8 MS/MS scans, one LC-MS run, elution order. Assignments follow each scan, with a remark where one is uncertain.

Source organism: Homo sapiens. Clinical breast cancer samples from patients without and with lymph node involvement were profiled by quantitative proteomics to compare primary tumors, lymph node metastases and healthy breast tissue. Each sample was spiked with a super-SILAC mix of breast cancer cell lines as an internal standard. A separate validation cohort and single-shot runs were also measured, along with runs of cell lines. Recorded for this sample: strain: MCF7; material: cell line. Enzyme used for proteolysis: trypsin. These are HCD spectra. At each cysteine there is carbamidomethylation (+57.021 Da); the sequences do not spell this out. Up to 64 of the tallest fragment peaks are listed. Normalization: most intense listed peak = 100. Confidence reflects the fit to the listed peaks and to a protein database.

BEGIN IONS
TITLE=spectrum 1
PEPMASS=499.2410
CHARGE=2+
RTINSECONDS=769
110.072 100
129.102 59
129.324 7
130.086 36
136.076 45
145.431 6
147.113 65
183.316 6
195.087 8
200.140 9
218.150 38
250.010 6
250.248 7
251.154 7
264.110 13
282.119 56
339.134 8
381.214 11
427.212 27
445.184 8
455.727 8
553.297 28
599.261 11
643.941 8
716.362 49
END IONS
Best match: SGHYTAYAK
Estimated probability: 99%
PTMs: none
Elemental formula: C45H64N12O14
Cleavages seen: 7 of 8
Fragment ions:
110.072	imm(H)
147.113	y1
129.102	y1-H2O
282.119	b3
716.362	y6
136.076	imm(Y)
218.150	y2
130.086	y1-NH3
553.297	y5
427.212	y7²⁺
264.110	b3-H2O
599.261	b6-H2O
381.214	y3
200.140	y2-H2O
195.087	internal GH
445.184	b4
455.727	y8²⁺

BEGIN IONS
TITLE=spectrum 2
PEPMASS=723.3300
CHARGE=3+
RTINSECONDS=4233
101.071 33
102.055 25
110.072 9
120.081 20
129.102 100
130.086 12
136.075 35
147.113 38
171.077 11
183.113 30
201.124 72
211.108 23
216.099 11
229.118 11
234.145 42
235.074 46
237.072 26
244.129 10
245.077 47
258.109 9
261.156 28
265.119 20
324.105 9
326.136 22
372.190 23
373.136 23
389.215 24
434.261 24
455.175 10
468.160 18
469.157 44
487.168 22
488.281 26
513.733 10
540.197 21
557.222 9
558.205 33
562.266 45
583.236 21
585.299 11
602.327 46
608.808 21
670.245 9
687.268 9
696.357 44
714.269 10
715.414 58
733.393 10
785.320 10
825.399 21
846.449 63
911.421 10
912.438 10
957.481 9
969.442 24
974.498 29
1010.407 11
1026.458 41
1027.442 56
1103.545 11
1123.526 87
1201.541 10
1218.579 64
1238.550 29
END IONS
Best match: QSDENNLKDPGGSEFDSISK as its M+1 isotope
Estimated probability: 70%
Other contenders: QSDEN[Deamidated]NLKDPGGSEFDSISK 10%; QSDENN[Deamidated]LKDPGGSEFDSISK 5%; Q[Deamidated]SDENNLKDPGGSEFDSISK 5%
Fragment ions under the best match:
129.102	y1-H2O
1123.526	y11
1027.442	b9-NH3
562.266	y11²⁺
696.357	y6
234.145	y2
147.113	y1
101.071	a1
1238.550	y12
102.055	imm(E)
969.442	y9
434.261	y4
825.399	y7
120.081	imm(F)
130.086	y1-NH3
216.099	b2
912.438	y8
911.421	b8-H2O
670.245	b6-H2O

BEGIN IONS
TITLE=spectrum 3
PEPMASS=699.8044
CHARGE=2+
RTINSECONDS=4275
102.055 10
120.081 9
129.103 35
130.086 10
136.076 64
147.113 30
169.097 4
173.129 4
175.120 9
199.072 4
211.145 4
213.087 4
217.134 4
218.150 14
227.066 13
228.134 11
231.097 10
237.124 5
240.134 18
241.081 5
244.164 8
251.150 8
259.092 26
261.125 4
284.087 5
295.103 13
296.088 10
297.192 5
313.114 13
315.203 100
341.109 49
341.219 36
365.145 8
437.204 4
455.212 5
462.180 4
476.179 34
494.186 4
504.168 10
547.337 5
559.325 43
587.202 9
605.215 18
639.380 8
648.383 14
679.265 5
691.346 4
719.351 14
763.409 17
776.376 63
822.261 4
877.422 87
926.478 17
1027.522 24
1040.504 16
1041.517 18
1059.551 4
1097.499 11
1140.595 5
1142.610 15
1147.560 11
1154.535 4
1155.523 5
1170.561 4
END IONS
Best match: EN[Deamidated]GGYTGCPFPAK
Estimated probability: 99%
PTMs: deamidation on N2
Elemental formula: C61H87N15O21S
Cleavages seen: 9 of 12
Fragment ions:
315.203	y3
877.422	y8
136.076	imm(Y)
776.376	y7
341.109	b4-H2O
559.325	y5
129.103	y1-H2O
147.113	y1
605.215	b6-H2O
719.351	y6
218.150	y2
227.066	b2-H2O
1097.499	y10
102.055	a1
504.168	b5-H2O
130.086	y1-NH3
120.081	imm(F)
284.087	b3-H2O
297.192	y3-H2O
169.097	internal PA
462.180	internal GCPF
1154.535	y11

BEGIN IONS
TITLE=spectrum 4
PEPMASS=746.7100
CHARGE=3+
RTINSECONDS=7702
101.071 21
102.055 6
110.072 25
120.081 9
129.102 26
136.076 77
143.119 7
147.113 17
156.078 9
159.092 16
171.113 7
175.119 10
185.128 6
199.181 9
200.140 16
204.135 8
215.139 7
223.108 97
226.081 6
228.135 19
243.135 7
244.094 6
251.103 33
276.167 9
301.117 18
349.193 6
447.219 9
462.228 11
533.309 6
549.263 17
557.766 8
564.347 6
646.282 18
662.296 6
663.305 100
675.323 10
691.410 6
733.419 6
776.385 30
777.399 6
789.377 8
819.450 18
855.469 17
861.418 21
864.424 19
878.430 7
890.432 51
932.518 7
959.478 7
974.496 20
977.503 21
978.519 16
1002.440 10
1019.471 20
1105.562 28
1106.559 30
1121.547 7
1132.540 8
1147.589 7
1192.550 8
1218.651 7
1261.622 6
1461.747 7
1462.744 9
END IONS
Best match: SYYTVHLLQLENINSGETR as its M+1 isotope
Estimated probability: 90%
PTMs: none
Elemental formula: C98H153N27O33
Cleavages seen: 12 of 18
Fragment ions:
663.305	y6
223.108	a2
136.076	imm(Y)
890.432	y8
251.103	b2
1106.559	b9 M+1
776.385	y7
1105.562	b9
110.072	imm(H)
977.503	b8
101.071	imm(Q)
1019.471	y9
228.135	internal NI
864.424	b7
646.282	y6-NH3
549.263	y5
200.140	internal NI-CO
462.228	y4
175.119	y1
1002.440	y9-NH3
1462.744	b12 M+1
276.167	y2
1461.747	b12
1218.651	b10
215.139	internal LE-CO
243.135	internal LE
244.094	internal EN
102.055	imm(E)
226.081	internal EN-H2O

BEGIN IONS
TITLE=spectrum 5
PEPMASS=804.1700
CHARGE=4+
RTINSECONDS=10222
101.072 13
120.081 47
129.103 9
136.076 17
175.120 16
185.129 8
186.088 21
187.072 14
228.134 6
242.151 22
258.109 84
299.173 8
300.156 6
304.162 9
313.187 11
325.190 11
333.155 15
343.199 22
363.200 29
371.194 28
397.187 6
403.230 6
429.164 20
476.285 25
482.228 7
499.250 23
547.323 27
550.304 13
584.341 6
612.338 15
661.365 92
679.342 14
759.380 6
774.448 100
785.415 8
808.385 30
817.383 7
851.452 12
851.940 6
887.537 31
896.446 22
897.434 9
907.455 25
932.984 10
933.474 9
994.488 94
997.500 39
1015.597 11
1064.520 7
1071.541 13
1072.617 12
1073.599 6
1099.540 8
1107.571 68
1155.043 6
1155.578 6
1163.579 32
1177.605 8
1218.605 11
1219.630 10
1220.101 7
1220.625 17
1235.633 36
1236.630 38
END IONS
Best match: SPEDPEKLPIAKPNNAYEFGQIINALSTR as its M+1 isotope
Estimated probability: 85%
Other contenders: none of these 15%
PTMs: none
Elemental formula: C143H226N38O46
Cleavages seen: 15 of 28
Fragment ions:
774.448	y7
661.365	y6
120.081	imm(F)
997.500	b18²⁺
1163.579	b21²⁺
887.537	y8
363.200	y3
547.323	y5
476.285	y4
896.446	b8
242.151	internal QI
186.088	internal NA
429.164	b4
136.076	imm(Y)
175.120	y1
333.155	internal FGQ
101.072	imm(Q)
1072.617	y10
851.452	b16²⁺
1015.597	y9
932.984	b17²⁺
1177.605	b11
1099.540	b20²⁺
185.129	internal IA
299.173	internal GQI
228.134	internal IN
397.187	internal PNNA

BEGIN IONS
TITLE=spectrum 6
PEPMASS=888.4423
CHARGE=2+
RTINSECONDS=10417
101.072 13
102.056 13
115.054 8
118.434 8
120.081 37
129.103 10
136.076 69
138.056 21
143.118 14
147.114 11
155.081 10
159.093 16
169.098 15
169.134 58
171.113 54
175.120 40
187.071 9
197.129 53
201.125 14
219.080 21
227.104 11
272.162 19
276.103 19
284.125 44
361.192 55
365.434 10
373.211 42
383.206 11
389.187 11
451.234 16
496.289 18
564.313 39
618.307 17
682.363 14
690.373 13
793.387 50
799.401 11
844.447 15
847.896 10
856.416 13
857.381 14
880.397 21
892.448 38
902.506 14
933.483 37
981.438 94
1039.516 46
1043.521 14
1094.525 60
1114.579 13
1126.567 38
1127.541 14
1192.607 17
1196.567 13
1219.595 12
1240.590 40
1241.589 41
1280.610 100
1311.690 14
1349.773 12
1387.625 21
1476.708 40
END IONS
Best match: IGEPVWLTMMSGTPEK
Estimated probability: 99%
PTMs: none
Elemental formula: C79H126N18O24S2
Cleavages seen: 9 of 15
Fragment ions:
1280.610	y11
981.438	y9
1094.525	y10
171.113	b2
284.125	internal GEP
373.211	y3
1476.708	y13
880.397	y8
272.162	a3
276.103	internal MSG
618.307	y6
159.093	imm(W)
143.118	a2
682.363	b6
102.056	imm(E)
147.114	y1
129.103	y1-H2O

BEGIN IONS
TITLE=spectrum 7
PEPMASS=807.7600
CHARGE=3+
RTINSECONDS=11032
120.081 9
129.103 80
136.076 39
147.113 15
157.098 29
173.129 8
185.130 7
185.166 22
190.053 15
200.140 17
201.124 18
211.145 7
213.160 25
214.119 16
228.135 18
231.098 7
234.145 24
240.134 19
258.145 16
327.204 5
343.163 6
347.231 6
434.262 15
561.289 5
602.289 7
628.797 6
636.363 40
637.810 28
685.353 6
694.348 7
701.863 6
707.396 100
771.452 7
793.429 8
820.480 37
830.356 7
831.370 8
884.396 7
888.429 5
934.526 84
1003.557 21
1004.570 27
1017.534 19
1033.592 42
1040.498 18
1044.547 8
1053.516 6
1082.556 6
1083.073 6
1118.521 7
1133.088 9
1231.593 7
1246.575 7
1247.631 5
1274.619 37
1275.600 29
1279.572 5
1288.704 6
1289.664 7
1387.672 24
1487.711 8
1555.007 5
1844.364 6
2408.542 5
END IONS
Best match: GVTEDDGRPIYALVNLATTSISK as its M+1 isotope
Estimated probability: 90%
PTMs: none
Elemental formula: C105H174N28O37
Cleavages seen: 15 of 22
Fragment ions:
707.396	y7
934.526	y9
129.103	a2
1033.592	y10
636.363	y6
136.076	imm(Y)
820.480	y8
1274.619	b12
157.098	b2
637.810	b12²⁺
213.160	internal LV
234.145	y2
1387.672	b13
185.166	internal LV-CO
240.134	b3-H2O
201.124	internal VT
1040.498	b10
228.135	internal NL
200.140	internal NL-CO
258.145	b3
214.119	internal VN
434.262	y4
147.113	y1
173.129	internal VT-CO
602.289	b11²⁺
694.348	b13²⁺
231.098	internal TE
211.145	internal PI
185.130	internal AL
830.356	b8
628.797	b12-H2O²⁺
685.353	b13-H2O²⁺
347.231	y3
327.204	internal LVN

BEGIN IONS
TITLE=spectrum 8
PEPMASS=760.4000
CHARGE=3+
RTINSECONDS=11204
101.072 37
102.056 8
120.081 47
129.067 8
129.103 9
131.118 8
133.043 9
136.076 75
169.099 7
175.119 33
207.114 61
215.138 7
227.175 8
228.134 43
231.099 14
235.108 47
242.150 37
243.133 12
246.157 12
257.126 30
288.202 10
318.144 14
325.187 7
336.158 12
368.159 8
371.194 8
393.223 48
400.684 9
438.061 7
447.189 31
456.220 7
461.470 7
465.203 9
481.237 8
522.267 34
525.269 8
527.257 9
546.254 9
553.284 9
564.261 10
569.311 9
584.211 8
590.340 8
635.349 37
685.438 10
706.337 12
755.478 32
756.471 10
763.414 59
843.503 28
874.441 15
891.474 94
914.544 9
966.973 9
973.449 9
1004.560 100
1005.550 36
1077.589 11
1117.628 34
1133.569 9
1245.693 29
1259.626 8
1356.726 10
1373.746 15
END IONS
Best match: AYTEVAAAQQQLLQQLEFAR as its M+1 isotope
Estimated probability: 90%
PTMs: none
Elemental formula: C101H160N28O32
Cleavages seen: 16 of 19
Fragment ions:
1004.560	y8
891.474	y7
136.076	imm(Y)
207.114	a2
763.414	y6
393.223	y3
120.081	imm(F)
235.108	b2
101.072	imm(Q)
242.150	internal QL
635.349	y5
1117.628	y9
522.267	y4
175.119	y1
447.189	b4-H2O
257.126	internal QQ
1245.693	y10
874.441	y7-NH3
1373.746	y11
231.099	internal TE
318.144	b3-H2O
706.337	b7
246.157	y2
243.133	internal LE
336.158	b3
1356.726	y11-NH3
564.261	b5
546.254	b5-H2O
465.203	b4
102.056	imm(E)
227.175	internal LL
371.194	internal QLE
456.220	internal AQQQ
215.138	internal LE-CO